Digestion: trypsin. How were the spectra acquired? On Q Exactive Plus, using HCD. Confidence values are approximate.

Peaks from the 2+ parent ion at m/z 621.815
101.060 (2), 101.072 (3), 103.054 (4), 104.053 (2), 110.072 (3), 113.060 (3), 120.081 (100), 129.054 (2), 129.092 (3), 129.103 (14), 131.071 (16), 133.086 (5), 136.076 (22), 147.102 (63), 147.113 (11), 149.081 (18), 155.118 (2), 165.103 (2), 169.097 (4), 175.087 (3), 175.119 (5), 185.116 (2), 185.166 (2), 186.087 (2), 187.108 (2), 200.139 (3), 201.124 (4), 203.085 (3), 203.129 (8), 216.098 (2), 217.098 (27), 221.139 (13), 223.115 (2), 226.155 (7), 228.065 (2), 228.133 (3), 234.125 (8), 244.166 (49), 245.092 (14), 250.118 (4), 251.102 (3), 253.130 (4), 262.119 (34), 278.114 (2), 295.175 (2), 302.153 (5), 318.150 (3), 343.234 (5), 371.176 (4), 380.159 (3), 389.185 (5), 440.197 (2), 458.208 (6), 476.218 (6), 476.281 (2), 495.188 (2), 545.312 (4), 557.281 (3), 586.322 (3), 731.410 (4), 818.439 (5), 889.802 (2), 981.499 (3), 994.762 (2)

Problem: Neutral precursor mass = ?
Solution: 1241.615 Da = 2 × (m/z − 1.00728).

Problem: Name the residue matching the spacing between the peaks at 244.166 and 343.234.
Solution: The gap comes to 99.068. The residue that fits is valine (V), residue mass 99.068.

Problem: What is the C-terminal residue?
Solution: That is lysine (K).

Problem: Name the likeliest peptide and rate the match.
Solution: FNYSSVMAVPK
Posterior probability: 99%
Close rivals: none in contention

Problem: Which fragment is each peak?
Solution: 104.053 imm(M), 120.081 imm(F), 129.103 y1-18, 136.076 imm(Y), 147.113 y1, 169.097 int(SV-18), 175.087 int(MA-28), 187.108 int(SV), 203.085 int(MA), 226.155 y2-18, 234.125 a2, 244.166 y2, 245.092 b2-17, 250.118 int(NY-28), 251.102 int(YS), 262.119 b2, 278.114 int(NY), 302.153 int(VMA), 318.150 int(SVM), 343.234 y3, 389.185 int(SVMA), 495.188 b4-17, 545.312 y5, 731.410 y7, 818.439 y8, 981.499 y9

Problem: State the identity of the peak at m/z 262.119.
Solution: It is b2 at m/z 262.119: the first 2 residues (FN), charge 1+.

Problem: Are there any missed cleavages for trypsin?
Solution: Count: 0.

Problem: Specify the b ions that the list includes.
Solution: b2.